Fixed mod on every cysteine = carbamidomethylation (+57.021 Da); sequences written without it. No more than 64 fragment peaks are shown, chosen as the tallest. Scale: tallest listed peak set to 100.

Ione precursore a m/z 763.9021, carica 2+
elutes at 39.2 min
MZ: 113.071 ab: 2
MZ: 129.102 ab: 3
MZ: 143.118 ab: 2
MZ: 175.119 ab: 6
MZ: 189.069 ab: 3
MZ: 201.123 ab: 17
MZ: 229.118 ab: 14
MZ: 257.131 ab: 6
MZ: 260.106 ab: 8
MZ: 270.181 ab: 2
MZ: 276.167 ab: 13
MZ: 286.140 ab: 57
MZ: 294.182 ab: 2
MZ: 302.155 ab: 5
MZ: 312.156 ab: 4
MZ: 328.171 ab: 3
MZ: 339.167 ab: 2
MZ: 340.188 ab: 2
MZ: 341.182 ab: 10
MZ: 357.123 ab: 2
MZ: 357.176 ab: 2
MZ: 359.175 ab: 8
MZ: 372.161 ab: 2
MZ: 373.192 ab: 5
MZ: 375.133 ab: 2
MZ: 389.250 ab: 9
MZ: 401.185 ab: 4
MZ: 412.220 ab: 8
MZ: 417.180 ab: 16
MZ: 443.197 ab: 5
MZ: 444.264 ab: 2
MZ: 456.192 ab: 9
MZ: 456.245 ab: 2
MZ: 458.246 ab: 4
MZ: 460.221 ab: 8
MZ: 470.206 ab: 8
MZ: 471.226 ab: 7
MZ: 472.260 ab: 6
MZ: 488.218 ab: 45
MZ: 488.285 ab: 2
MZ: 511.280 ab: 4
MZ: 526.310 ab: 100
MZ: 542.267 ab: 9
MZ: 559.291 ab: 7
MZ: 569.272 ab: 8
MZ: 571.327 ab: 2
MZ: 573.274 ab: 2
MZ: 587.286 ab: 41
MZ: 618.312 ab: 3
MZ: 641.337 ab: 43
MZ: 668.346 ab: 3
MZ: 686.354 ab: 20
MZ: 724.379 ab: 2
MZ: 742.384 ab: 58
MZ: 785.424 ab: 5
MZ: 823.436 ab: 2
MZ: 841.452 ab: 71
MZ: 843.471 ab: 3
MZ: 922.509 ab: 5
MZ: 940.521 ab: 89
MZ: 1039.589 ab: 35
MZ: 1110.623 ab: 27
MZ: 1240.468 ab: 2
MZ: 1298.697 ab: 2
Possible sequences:
1. DLGMAVVVTN(deam)HITR | 0.99
Mods: deamidation on N10 | Elemental formula: C65H111N19O21S | Bond coverage: 12 of 13 | Organism: Homo sapiens | Measured neutral mass: 1525.790 Da
Labelled peaks:
MZ: 113.071 ab: 2 label: none
MZ: 129.102 ab: 3 label: none
MZ: 143.118 ab: 2 label: none
MZ: 175.119 ab: 6 label: y1+
MZ: 189.069 ab: 3 label: internal GM
MZ: 201.123 ab: 17 label: a2+
MZ: 229.118 ab: 14 label: b2+
MZ: 257.131 ab: 6 label: none
MZ: 260.106 ab: 8 label: internal GMA
MZ: 270.181 ab: 2 label: internal AVV
MZ: 276.167 ab: 13 label: y2+
MZ: 286.140 ab: 57 label: b3+
MZ: 294.182 ab: 2 label: none
MZ: 302.155 ab: 5 label: internal LGM
MZ: 312.156 ab: 4 label: none
MZ: 328.171 ab: 3 label: none
MZ: 339.167 ab: 2 label: none
MZ: 340.188 ab: 2 label: none
MZ: 341.182 ab: 10 label: none
MZ: 357.123 ab: 2 label: none
MZ: 357.176 ab: 2 label: none
MZ: 359.175 ab: 8 label: internal GMAV
MZ: 372.161 ab: 2 label: none
MZ: 373.192 ab: 5 label: internal LGMA
MZ: 375.133 ab: 2 label: none
MZ: 389.250 ab: 9 label: y3+
MZ: 401.185 ab: 4 label: none
MZ: 412.220 ab: 8 label: y7-H2O++
MZ: 417.180 ab: 16 label: b4+
MZ: 443.197 ab: 5 label: none
MZ: 444.264 ab: 2 label: none
MZ: 456.192 ab: 9 label: none
MZ: 456.245 ab: 2 label: none
MZ: 458.246 ab: 4 label: none
MZ: 460.221 ab: 8 label: a5+
MZ: 470.206 ab: 8 label: b5-H2O+
MZ: 471.226 ab: 7 label: none
MZ: 472.260 ab: 6 label: none
MZ: 488.218 ab: 45 label: b5+
MZ: 488.285 ab: 2 label: none
MZ: 511.280 ab: 4 label: none
MZ: 526.310 ab: 100 label: y4+
MZ: 542.267 ab: 9 label: none
MZ: 559.291 ab: 7 label: a6+
MZ: 569.272 ab: 8 label: b6-H2O+
MZ: 571.327 ab: 2 label: none
MZ: 573.274 ab: 2 label: none
MZ: 587.286 ab: 41 label: b6+
MZ: 618.312 ab: 3 label: none
MZ: 641.337 ab: 43 label: y5+
MZ: 668.346 ab: 3 label: b7-H2O+
MZ: 686.354 ab: 20 label: b7+
MZ: 724.379 ab: 2 label: y6-H2O+
MZ: 742.384 ab: 58 label: y6+
MZ: 785.424 ab: 5 label: b8+
MZ: 823.436 ab: 2 label: y7-H2O+
MZ: 841.452 ab: 71 label: y7+
MZ: 843.471 ab: 3 label: none
MZ: 922.509 ab: 5 label: y8-H2O+
MZ: 940.521 ab: 89 label: y8+
MZ: 1039.589 ab: 35 label: y9+
MZ: 1110.623 ab: 27 label: y10+
MZ: 1240.468 ab: 2 label: none
MZ: 1298.697 ab: 2 label: y12+

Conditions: Organism(s): Homo sapiens. Proteins were cut into peptides with trypsin. Peptide fragmentation: HCD.